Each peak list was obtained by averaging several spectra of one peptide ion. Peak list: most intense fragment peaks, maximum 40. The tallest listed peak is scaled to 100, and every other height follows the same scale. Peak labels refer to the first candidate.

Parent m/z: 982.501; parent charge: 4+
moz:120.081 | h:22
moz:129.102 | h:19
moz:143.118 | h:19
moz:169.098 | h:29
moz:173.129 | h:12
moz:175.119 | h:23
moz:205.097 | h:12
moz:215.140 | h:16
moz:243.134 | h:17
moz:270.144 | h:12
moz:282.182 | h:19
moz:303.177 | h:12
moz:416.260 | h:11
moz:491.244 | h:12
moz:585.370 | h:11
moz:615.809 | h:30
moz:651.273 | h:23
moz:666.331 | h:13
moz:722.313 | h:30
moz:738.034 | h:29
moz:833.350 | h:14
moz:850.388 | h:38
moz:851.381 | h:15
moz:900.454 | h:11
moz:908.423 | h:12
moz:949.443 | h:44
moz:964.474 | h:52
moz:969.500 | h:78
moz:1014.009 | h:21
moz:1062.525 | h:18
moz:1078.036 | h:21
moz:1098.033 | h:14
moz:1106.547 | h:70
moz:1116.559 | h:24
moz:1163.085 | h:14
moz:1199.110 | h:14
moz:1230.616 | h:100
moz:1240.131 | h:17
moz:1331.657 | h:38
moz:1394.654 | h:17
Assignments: y4 = 491.244, y5 +C[Carbamidomethyl] = 651.273, y6 +A = 722.313, y8 +VQ = 949.443, y9 +I = 1062.525, y11 +PA = 1230.616, y11^2 = 615.809, y12 +T = 1331.657, y12^2 = 666.331, b2 +GF = 205.097, b18^2 = 964.474, b19^2 +V = 1014.009, b20^2 +Q = 1078.036, b21^2 +G = 1106.547, b21^3 = 738.034, b22^2 +I = 1163.085, y1-18 = 129.102, y7-17 = 833.350, b21-17^2 = 1098.033, b24-18^2 = 1240.131, internal PA = 169.098, internal TPA = 270.144, internal PAI = 282.182, immonium F = 120.081
Peptide: GFAEALNNKDKPEDAVLDVQGIATVTPAIVQAC[Carbamidomethyl]TQDK
Probability correct: 90%
Modifications: carbamidomethylation on C33; Chemical formula: C169H276N46O59S; Calculated mass: 3925.9731 Da; Matched intensity: 67%; Backbone bonds with an ion: 13 of 36; Protein match: Acid stress chaperone HdeA (hdeA, P0AES9); Protein's organism: Escherichia coli

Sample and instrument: Sample source (organism): Escherichia coli. Fragmentation was done with HCD.